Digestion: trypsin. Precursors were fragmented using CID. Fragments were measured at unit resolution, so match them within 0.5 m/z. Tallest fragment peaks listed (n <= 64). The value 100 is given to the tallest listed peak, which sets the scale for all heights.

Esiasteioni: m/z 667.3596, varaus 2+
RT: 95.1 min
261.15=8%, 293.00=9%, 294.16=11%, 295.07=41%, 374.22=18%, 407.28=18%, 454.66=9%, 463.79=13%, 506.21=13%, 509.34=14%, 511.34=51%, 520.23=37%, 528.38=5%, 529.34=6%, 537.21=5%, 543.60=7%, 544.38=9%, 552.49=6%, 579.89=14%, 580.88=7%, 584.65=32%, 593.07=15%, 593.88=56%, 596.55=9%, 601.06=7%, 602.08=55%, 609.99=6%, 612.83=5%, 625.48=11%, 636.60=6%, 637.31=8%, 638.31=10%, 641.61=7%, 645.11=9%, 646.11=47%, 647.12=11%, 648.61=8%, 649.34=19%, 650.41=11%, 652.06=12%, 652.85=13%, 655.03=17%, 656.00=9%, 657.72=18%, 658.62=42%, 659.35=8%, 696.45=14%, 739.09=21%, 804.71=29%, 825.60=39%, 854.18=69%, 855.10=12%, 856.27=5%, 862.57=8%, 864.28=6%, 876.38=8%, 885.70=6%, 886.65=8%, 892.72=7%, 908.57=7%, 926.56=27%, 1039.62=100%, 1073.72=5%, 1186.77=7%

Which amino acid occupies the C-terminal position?
Glutamate, written E.

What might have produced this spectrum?
AAVRNIAETLFE
Estimated confidence: secure

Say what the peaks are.
- y2+, 295.07
- b9++, 463.79
- y4+, 509.34
- b11++, 593.88
- y10++, 596.55
- b6+, 625.48
- y5+, 638.31
- parent-H2O++, 658.62
- b7+, 696.45
- b8+, 825.60
- b9-H2O+, 908.57
- b9+, 926.56
- b10+, 1039.62
- b11+, 1186.77

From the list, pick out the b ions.
b6, b7, b8, b9, b10 and b11.

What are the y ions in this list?
y2, y4, y5 and y10.

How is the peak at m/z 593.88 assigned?
Peak at m/z 593.88, assigned b11++: the first 11 residues (AAVRNIAETLF), charge 2+.